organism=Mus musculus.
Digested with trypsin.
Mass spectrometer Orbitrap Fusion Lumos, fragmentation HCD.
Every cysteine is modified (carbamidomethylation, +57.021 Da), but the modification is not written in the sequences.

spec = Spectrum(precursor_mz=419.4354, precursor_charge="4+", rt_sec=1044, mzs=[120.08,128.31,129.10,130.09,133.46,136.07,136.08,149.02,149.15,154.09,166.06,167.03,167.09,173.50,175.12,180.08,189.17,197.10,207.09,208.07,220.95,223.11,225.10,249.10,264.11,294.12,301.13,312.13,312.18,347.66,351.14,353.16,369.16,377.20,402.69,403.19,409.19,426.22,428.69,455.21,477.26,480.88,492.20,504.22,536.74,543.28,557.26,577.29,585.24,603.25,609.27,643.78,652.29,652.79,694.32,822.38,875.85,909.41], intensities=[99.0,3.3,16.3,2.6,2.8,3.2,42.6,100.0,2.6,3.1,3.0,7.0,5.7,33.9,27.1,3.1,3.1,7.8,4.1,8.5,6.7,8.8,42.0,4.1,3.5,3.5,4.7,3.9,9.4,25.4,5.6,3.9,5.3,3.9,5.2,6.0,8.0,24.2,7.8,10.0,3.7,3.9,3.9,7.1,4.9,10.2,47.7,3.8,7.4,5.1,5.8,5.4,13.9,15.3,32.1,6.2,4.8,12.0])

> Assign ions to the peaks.
imm F at 120.08, imm Y at 136.08, y1 at 175.12, int(SH-CO) at 197.10, int(SH-H2O) at 207.09, int(SH) at 225.10, int(SHS-H2O) at 294.12, int(SHS) at 312.13, y2 at 312.18, y5²⁺ at 347.66, int(SQH) at 353.16, y6-NH3²⁺ at 403.19, y3-NH3 at 409.19, y3 at 426.22, y7²⁺ at 455.21, y12³⁺ at 480.88, y8²⁺ at 536.74, y4 at 557.26, b6-H2O at 585.24, b6 at 603.25, y11²⁺ at 652.29, y11²⁺ isotope at 652.79, y5 at 694.32, y6 at 822.38, y7 at 909.41

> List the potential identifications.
{"FSHSGSYSQHMNHR": "confident"}

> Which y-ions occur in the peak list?
y1, y2, y3, y4, y5, y6, y7, y8, y11 and y12.

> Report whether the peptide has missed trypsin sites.
No, none.